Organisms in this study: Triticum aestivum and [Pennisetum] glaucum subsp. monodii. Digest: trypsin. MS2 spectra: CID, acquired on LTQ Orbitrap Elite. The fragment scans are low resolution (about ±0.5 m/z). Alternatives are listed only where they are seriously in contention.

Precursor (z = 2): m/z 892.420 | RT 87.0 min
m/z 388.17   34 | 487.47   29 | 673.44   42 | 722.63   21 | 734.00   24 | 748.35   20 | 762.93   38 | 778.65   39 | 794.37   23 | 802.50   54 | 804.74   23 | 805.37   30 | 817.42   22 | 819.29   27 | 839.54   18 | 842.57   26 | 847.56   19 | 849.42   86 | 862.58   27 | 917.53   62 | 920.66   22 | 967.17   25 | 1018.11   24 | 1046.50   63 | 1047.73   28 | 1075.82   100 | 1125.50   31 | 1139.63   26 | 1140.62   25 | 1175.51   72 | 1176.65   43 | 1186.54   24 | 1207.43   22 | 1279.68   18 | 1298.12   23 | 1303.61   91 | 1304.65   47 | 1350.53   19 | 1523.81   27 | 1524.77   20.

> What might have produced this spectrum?
FIGYGAEEDEWVNVR
Conf.: confident, 99%

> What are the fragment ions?
y11 at 1303.61, b8-18 at 849.42, y9 at 1175.51, y8 at 1046.50, y7 at 917.53, y6 at 802.50, y11 13C at 1304.65, y9 13C at 1176.65, y5 at 673.44, y3 at 388.17, y4 at 487.47, y13 at 1523.81, y12^2 at 734.00, y13 13C at 1524.77, b11-18 at 1279.68

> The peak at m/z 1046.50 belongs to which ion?
m/z 1046.50: y8, the last 8 residues (EDEWVNVR), charge 1+.

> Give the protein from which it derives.
SAWADEE domain-containing protein (CFC21_071379, A0A9R1HHN9, Triticum aestivum), residues 180 to 194 (shared; other genes: 4).